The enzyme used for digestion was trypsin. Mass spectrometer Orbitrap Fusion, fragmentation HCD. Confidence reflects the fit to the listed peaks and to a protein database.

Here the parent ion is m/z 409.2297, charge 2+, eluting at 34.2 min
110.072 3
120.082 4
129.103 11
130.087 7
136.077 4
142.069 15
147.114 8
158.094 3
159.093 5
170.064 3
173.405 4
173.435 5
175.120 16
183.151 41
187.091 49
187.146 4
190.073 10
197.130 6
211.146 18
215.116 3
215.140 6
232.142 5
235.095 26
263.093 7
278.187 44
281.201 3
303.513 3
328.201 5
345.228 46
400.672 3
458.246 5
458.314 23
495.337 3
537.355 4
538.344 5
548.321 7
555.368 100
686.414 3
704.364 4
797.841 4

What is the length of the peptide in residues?
7 residues long.

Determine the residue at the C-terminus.
Arginine, i.e. R.

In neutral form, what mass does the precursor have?
Using (m/z − 1.00728) × 2, the mass is 816.445 Da.

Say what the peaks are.
* 158.094 = y1-NH3
* 175.120 = y1
* 183.151 = PI-CO internal
* 211.146 = PI internal
* 215.116 = y2-NH3
* 232.142 = y2
* 235.095 = a2
* 263.093 = b2
* 278.187 = y5 2+
* 328.201 = y3-NH3
* 345.228 = y3
* 458.314 = y4
* 538.344 = y5-NH3
* 555.368 = y5
* 686.414 = y6

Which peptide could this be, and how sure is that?
MMPILGR
How sure: 99%
Not ruled out: none

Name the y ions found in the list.
y1, y2, y3, y4, y5 and y6.

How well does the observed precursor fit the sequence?
The error is +12.0 ppm, given a calculated m/z of 409.2248.

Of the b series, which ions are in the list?
b2.